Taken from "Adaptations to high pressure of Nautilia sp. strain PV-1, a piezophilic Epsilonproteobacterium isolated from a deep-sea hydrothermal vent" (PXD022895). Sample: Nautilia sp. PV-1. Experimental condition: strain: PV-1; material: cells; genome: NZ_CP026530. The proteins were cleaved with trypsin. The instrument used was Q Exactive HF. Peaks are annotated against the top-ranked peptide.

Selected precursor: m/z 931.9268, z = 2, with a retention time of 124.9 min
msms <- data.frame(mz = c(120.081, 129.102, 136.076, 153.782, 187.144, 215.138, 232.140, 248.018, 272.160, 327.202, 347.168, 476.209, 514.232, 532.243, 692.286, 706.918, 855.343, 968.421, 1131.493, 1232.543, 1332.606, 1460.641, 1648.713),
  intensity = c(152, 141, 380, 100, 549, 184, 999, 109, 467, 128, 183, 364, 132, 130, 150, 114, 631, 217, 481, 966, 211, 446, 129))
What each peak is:
232.140 → y2
347.168 → y3
476.209 → y4
692.286 → y6
855.343 → y7
968.421 → y8
1131.493 → y9
1232.543 → y10
1460.641 → y12
1648.713 → y14
215.138 → b2
272.160 → b3
532.243 → b5
514.232 → b5-H2O
187.144 → a2
136.076 → imm(Y)
Proposed peptides:
  TLGMEVTYLYTDEN[Deamidated]GR - 99%
Formula: C80H123N19O30S
Order not fixed by the main ion series: T1-L2, T11-D12, G15-R16